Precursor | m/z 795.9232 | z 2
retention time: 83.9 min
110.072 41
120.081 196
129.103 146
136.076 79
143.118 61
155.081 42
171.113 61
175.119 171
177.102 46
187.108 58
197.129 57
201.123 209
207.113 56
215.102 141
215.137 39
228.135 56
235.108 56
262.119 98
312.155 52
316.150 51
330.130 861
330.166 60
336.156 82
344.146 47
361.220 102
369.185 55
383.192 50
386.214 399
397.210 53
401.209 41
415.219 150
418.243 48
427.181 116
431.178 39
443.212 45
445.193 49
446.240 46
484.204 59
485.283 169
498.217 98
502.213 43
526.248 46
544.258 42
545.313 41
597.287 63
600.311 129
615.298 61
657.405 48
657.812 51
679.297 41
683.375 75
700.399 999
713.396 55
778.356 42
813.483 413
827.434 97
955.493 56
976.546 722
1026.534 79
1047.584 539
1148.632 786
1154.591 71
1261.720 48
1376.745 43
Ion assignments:
175.119 y1 +R
361.220 y3 +SV
700.399 y6 +PLE
813.483 y7 +I
976.546 y8 +Y
1047.584 y9 +A
1148.632 y10 +T
1261.720 y11 +I
1376.745 y12 +D
215.102 b2 +VD
330.130 b3 +D
443.212 b4 +I
544.258 b5 +T
615.298 b6 +A
778.356 b7 +Y
683.375 y6-NH3
526.248 b5-H2O
597.287 b6-H2O
187.108 a2
415.219 a4
197.129 internal IT-H2O
207.113 internal AY-CO
215.137 internal IT
235.108 internal AY
312.155 internal DIT-H2O
316.150 internal ESV
330.166 internal DIT
336.156 internal TAY
344.146 internal DDI
445.193 internal DDIT
136.076 imm(Y)
First choice: VDDITAYIPLESVR, near certain
Modifications: none | Chemical formula: C71H115N17O24 | Precursor error: +1.1 ppm | Explained intensity: 68% | Protein match: Peptidase M1 membrane alanine aminopeptidase domain-containing protein (MXAN_3159, Q1D7L1) | Order not shown by the fragments: V1-D2, P9-E11, S12-V13
Likely also present: GFGLAVSDVSQAVQAQNLDVPGGR (3+, m/z 795.74): b3 262.119, y4 386.214, b5 446.240, y5 485.283, y6 600.311, y7 713.396, y8 827.434, y9 955.493, y10 1026.534, y11 1154.591

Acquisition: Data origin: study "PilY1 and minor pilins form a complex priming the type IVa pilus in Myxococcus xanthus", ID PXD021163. Sample organism: Myxococcus xanthus DK 1622. Sample details: strain: DK1622 derivative. The proteins had been digested by trypsin. Instrument used: Q Exactive.